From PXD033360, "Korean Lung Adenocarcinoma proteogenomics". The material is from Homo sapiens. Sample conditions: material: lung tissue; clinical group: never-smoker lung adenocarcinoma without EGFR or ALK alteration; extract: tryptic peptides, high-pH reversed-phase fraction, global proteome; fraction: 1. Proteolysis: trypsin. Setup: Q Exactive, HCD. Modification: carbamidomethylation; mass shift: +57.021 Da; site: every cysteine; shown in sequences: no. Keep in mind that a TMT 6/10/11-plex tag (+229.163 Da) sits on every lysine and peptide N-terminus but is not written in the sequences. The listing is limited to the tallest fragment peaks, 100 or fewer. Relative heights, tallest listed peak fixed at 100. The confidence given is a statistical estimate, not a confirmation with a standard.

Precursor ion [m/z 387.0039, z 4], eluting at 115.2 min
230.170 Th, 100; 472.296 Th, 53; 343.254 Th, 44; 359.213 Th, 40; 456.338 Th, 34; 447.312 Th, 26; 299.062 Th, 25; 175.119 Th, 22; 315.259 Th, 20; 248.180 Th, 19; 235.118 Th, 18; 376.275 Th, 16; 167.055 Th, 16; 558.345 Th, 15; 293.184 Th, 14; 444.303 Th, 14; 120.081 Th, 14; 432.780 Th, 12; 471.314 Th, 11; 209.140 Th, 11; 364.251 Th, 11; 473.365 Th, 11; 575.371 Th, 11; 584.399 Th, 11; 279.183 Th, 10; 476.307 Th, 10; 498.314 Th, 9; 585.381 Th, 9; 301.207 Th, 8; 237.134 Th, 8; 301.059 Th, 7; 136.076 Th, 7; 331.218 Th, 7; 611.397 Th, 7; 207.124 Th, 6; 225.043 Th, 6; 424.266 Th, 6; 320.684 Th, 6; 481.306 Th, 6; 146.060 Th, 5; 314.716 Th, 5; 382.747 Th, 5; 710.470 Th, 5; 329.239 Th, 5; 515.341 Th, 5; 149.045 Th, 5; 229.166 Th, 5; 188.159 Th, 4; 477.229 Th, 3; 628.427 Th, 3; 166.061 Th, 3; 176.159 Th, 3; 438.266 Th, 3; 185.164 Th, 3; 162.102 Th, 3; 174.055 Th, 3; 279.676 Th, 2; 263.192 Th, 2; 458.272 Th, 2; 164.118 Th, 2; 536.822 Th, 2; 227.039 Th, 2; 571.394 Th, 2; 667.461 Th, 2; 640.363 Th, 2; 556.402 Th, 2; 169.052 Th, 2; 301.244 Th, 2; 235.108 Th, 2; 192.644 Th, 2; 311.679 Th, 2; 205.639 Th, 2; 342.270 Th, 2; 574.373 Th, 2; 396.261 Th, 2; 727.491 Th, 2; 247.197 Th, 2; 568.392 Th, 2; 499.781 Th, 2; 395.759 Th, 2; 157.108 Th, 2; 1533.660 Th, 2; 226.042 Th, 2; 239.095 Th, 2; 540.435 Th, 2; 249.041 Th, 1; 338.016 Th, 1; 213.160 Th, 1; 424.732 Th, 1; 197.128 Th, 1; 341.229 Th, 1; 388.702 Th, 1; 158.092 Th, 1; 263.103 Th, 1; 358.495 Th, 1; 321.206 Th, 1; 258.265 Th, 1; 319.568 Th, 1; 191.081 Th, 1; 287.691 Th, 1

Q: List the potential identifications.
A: ILQPHVIALRR
Conf.: 99%
Close rivals: n/a

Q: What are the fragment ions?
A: y1-H2O = 157.108, y1-NH3 = 158.092, y1 = 175.119, intact tag = 230.170, y5++ = 314.716, a1 = 315.259, y8+++ = 321.206, y2 = 331.218, internal ALR = 341.229, b1 = 343.254, y6++ = 364.251, p-NH3++++ = 382.747, y7-NH3++ = 424.266, y7++ = 432.780, y3 = 444.303, b2 = 456.338, y8++ = 481.306, y4-NH3 = 498.314, y4 = 515.341, y9-NH3++ = 536.822, a3 = 556.402, b3 = 584.399, y5-NH3 = 611.397, y5 = 628.427, y6-NH3 = 710.470, y6 = 727.491

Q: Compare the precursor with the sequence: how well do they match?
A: The calculated m/z comes out at 387.0042, for an error of -0.8 ppm.